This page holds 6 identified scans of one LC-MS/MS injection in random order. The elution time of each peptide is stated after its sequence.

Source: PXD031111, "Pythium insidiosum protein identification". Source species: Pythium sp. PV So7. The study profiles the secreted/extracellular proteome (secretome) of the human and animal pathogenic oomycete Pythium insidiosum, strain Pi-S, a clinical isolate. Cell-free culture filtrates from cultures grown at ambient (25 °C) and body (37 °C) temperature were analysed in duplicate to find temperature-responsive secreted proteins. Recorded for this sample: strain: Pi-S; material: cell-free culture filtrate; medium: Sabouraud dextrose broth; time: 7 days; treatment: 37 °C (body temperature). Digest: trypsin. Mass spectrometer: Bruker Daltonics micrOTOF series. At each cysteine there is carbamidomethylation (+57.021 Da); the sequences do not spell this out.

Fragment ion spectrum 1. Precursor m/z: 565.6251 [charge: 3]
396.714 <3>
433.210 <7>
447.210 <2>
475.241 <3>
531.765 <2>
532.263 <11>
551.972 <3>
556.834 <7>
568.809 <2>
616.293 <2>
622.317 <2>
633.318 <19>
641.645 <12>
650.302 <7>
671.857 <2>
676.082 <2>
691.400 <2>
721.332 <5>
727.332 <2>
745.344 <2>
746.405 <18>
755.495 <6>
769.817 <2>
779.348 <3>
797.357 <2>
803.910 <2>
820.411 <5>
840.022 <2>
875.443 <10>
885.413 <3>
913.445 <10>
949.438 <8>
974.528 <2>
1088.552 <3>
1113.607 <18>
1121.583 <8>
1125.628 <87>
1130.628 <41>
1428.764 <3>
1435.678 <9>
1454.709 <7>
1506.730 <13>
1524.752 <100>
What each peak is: 1524.752 (y(13)); 633.318 (y(5)); 746.405 (y(6)); 1506.730 (y(13)-18); 532.263 (y(4)); 875.443 (y(7)); 1435.678 (y(12)-18); 949.438 (b(9)); 433.210 (y(3)); 721.332 (b(7)); 820.411 (b(8)); 1088.552 (y(9)); 803.910 (y(14)-17(2+)); 531.765 (b(10)(2+)); 616.293 (y(5)-17); 974.528 (y(8))
Leading candidate: AVANNHNVELTVEER
Match confidence: very strong, 99%
Next best: none close
Recorded at 15.8 min

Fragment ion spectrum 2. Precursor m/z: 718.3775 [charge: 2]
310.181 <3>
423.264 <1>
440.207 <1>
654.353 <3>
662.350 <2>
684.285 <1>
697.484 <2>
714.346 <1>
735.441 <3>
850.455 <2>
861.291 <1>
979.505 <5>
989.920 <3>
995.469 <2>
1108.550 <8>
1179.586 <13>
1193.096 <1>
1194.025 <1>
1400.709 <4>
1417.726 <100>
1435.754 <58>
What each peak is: 1179.586 (y(10)); 1108.550 (y(9)); 979.505 (y(8)); 654.353 (y(11)(2+)); 310.181 (y(2)); 735.441 (y(6)); 995.469 (b(9)-18); 850.455 (y(7)); 440.207 (b(4)-17); 684.285 (b(6)-17); 423.264 (y(3))
Leading candidate: QKAEEDAQLLYK
Match confidence: very strong, 99%
Next best: none close
Recorded at 15.8 min

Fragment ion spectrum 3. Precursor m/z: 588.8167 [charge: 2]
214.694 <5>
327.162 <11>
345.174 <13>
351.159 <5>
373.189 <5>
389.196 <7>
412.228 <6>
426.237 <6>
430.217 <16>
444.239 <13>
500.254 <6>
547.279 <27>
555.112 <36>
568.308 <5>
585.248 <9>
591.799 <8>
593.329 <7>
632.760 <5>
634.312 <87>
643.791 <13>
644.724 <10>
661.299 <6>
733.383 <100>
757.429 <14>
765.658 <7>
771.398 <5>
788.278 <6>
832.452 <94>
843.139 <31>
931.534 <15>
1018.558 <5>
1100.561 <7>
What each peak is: 733.383 (y(7)); 832.452 (y(8)); 634.312 (y(6)); 547.279 (y(5)); 931.534 (y(9)); 444.239 (b(5)); 345.174 (b(4)); 327.162 (b(4)-18); 426.237 (b(5)-18); 1018.558 (y(10))
Leading candidate: ASSVVVSGTDVR
Match confidence: very strong, 99%
Next best: none close
Recorded at 15.6 min

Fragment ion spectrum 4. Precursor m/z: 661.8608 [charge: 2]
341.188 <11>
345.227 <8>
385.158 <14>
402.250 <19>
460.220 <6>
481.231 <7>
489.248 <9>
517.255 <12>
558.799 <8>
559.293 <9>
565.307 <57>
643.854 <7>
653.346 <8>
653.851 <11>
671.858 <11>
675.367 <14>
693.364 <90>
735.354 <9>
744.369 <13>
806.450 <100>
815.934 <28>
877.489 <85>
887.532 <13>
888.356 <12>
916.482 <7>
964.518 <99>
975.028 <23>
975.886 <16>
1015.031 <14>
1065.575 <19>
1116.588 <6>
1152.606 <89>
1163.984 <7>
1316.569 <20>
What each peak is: 806.450 (y(7)); 964.518 (y(9)); 693.364 (y(6)); 1152.606 (y(11)); 877.489 (y(8)); 565.307 (y(5)); 402.250 (y(4)); 1065.575 (y(10)); 517.255 (b(6)); 653.851 (precursor-17(2+) iso1); 341.188 (b(4)-18); 345.227 (y(3)); 653.346 (precursor-17(2+))
Leading candidate: GISTSALQYGGIR
Match confidence: very strong, 99%
Next best: none close
Recorded at 19.8 min

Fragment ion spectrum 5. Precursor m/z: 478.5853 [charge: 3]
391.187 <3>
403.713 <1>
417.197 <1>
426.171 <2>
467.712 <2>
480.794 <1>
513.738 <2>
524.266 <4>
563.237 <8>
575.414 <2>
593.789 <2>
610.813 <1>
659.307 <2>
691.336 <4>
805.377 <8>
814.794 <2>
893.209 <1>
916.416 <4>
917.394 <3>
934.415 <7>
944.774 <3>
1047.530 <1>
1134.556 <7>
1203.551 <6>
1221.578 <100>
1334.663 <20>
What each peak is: 1221.578 (y(11)); 1334.663 (y(12)); 805.377 (y(7)); 563.237 (y(5)); 1134.556 (y(10)); 934.415 (y(8)); 1203.551 (y(11)-18); 691.336 (y(6)); 916.416 (y(8)-18); 524.266 (y(9)(2+)); 917.394 (y(8)-17); 391.187 (y(3)); 467.712 (y(8)(2+)); 659.307 (y(12)-17(2+)); 417.197 (int. SSIE)
Leading candidate: VISSIENKGDSER
Match confidence: very strong, 99%
Next best: none close
Recorded at 13.2 min

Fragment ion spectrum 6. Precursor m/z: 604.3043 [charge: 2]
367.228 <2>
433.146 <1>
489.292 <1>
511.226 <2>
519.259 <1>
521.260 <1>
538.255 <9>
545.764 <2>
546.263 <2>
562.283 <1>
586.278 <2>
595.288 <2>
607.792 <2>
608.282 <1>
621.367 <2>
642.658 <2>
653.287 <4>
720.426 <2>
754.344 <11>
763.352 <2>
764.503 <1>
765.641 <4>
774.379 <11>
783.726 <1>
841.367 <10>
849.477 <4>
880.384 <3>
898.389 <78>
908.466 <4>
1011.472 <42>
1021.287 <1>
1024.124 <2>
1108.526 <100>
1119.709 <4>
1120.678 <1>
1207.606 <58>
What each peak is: 1108.526 (y(10)); 898.389 (y(8)); 1011.472 (y(9)); 841.367 (y(7)); 538.255 (y(4)); 653.287 (y(5)); 880.384 (y(8)-18); 546.263 (y(10)-18(2+) iso1); 545.764 (y(10)-18(2+))
Leading candidate: VPIGSTDFSER
Match confidence: very strong, 99%
Next best: none close
Recorded at 17.7 min